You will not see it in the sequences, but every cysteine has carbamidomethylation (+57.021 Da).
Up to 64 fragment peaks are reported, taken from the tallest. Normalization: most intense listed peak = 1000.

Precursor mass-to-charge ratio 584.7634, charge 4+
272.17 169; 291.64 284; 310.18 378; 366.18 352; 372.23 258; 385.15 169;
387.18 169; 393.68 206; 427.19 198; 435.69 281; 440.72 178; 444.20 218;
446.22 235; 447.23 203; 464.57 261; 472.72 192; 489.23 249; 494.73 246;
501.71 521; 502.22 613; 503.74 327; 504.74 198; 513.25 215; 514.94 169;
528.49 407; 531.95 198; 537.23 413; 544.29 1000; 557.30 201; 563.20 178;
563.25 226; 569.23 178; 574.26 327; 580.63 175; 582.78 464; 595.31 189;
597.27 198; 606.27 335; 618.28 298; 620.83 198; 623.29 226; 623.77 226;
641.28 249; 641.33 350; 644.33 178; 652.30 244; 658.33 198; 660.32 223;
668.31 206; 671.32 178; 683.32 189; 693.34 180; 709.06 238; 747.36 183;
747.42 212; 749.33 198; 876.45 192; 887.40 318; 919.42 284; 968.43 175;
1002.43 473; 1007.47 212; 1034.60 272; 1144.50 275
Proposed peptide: DLHFKDYSWAADGGDNPHYK [99%]
Precursor error: -2.1 ppm; Explained intensity: 41%; Bond coverage: 13 of 19; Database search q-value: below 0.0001; Observed mass: 2335.024 Da
Explained peaks: y2 310.18 | b3 366.18 | y6^2+ 387.18 | y8-17^2+ 435.69 | y8^2+ 444.20 | y3 447.23 | b8-18^2+ 494.73 | y9^2+ 501.71 | y9^2+ 13C 502.22 | b4 513.25 | y10^2+ 537.23 | y4 544.29 | b10-18^2+ 623.29 | b10-17^2+ 623.77 | b5 641.33 | y5 658.33 | y8 887.40 | b7 919.42 | y9 1002.43 | y11 1144.50

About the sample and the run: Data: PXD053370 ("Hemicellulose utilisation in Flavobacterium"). The sample originates from Flavobacterium sp. F52. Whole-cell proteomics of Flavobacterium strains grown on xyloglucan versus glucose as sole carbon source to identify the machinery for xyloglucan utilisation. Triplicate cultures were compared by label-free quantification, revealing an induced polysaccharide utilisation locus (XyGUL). Sample conditions: strain: DSM2064 (UW101); material: whole cells; medium: minimal A medium with glucose. Proteins were subjected to digestion with trypsin. What were the spectra measured on? Orbitrap Fusion.